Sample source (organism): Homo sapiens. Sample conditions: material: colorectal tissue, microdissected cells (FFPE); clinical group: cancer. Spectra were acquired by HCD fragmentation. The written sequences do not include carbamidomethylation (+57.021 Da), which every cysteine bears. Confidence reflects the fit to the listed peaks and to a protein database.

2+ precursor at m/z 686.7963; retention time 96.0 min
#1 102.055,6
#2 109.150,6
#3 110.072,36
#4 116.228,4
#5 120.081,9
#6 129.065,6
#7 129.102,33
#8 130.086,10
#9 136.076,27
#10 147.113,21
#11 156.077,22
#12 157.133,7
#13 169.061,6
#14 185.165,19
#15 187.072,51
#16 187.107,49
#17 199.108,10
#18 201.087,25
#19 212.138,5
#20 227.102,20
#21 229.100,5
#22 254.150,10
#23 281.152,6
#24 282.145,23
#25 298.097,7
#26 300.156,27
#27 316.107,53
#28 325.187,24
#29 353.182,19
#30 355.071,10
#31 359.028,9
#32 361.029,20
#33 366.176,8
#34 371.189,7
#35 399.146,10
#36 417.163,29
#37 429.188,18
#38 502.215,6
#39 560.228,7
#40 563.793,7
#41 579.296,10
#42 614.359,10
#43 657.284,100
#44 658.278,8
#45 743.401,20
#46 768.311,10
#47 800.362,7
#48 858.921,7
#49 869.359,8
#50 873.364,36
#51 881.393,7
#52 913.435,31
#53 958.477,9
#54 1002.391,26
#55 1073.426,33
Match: EGLAESEPMICH (99%)
Elemental formula: C56H89N15O21S2; Calculated mass: 1371.5799 Da; Bond coverage: 9 of 11; Protein: Transcriptional repressor CTCF (CTCF, P49711); Organism: Homo sapiens; Measured neutral mass: 1371.578 Da; Order taken from the database: E1-G2, S6-E7
Fragment assignments: y5 657.28, y2 316.11, b2 187.07, y7 873.36, imm. H 110.07, y9 1073.43, int(AESE) 417.16, b3 300.16, y8 1002.39, int(AE) 201.09, b3-H2O 282.15, y1 156.08, int(EP) 227.10, b4-H2O 353.18, y3 429.19, int(EP-CO) 199.11, y6-H2O 768.31, y4 560.23, b4 371.19, y2-H2O 298.10, b2-H2O 169.06, int(PMIC) 502.22, a1 102.06, int(PM) 229.10